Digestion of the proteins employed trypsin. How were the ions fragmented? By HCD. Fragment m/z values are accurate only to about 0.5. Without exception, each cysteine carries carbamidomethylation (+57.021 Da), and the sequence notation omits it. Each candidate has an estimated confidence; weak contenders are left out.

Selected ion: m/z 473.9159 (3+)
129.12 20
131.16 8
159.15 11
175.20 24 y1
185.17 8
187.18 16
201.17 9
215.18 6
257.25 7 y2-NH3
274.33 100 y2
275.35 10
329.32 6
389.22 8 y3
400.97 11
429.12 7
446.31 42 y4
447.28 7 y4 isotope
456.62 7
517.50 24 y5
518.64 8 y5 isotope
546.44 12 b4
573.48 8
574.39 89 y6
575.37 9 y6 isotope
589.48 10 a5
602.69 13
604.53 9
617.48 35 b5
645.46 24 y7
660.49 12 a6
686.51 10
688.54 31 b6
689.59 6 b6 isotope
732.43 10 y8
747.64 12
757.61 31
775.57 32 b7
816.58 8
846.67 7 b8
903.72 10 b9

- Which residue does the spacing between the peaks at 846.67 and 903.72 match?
  The two peaks differ by 57.05; this matches glycine (G), residue mass 57.02.

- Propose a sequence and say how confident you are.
  FRELAASAGAGDVR
Reliability: 99%
Could also be: none

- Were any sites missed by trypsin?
  1 found, after R2.

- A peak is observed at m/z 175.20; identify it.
  The signal at m/z 175.20 is annotated y1: the last residue (R), charge 1+.

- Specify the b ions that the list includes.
  b4, b5, b6, b7, b8 and b9.

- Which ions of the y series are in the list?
  y1, y2, y3, y4, y5, y6, y7 and y8.